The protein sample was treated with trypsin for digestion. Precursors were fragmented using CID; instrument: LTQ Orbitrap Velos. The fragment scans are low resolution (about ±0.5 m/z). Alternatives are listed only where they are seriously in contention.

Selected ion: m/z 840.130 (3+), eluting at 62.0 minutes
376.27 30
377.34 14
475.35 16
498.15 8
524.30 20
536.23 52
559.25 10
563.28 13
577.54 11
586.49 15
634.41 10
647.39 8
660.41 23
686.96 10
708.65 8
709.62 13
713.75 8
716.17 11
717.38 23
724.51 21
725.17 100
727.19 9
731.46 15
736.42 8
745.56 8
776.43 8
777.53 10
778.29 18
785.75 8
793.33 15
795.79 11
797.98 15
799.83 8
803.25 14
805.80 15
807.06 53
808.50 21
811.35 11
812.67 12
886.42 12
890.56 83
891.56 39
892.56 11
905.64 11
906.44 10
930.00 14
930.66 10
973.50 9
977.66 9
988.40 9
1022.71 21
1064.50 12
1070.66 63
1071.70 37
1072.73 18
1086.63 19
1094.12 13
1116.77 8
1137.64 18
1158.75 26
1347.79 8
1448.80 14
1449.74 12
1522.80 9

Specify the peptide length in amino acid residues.
20 amino acid residues.

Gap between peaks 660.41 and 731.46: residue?
For a gap of 71.05, the match is alanine (A), with residue mass 71.04.

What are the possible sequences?
[TMT6plex]-M[Oxidation]TELGIPVFNTPGANANAVK[TMT6plex] (confident)

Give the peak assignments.
376.27  y1
475.35  y2
536.23  y9^2
586.49  y10^2
634.41  y11-H2O^2
660.41  y4
708.65  y12-NH3^2
717.38  y12^2
725.17  b11^2
731.46  y5
777.53  b5
890.56  b6
891.56  b6 iso1
930.00  b16^2
973.50  y8
1022.71  b18^2
1070.66  y9
1086.63  b8
1347.79  b10
1448.80  b11
1449.74  b11 iso1

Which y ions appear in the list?
y1, y2, y4, y5, y8, y9, y10 and y12.